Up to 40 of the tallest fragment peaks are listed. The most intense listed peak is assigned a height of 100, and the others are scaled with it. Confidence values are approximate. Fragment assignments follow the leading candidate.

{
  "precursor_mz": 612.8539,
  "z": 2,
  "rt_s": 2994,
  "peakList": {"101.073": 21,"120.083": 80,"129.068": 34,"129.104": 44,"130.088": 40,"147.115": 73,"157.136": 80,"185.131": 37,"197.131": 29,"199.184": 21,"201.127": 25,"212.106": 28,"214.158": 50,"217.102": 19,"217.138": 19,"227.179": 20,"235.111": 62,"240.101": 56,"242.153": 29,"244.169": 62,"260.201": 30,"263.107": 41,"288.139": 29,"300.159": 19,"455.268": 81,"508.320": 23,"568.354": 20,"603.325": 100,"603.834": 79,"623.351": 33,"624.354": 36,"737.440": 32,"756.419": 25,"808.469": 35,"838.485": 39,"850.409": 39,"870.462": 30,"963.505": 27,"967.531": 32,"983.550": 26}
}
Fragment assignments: 147.115 is y1 +K, 244.169 is y2 +P, 455.268 is y4 +PN, 568.354 is y5 +I, 756.419 is y7 +GM, 870.462 is y8 +N, 983.550 is y9 +L, 242.153 is b2 +QL, 129.104 is y1-H2O, 130.088 is y1-NH3, 101.073 is a1, 214.158 is a2
Candidate sequences:
  QLLNGMIPNPK: 99%
Modified residues: none; Calculated monoisotopic mass: 1223.6696 Da; Cleavages seen: 7 of 10; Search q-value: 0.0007; Source protein: Uncharacterized protein (BTBSAS_10283, A0A2X0PXS6); Measured neutral mass: 1223.693 Da; Order not shown by the fragments: Q1-L2, G5-M6, P8-N9

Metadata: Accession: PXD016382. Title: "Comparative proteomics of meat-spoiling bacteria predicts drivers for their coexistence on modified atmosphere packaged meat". Cells lysed in 8 M urea by bead beating, reduced (DTT), alkylated (chloroacetamide), trypsin digested, desalted; nanoLC C18 50 min gradient on Q Exactive HF-X, DDA, HCD, positive mode, label-free quantification. Experimental condition: material: bacterial cells; medium: meat simulation medium; time: exponential growth phase. Proteolysis was carried out with trypsin. Run on Q Exactive HF-X, fragmented with HCD.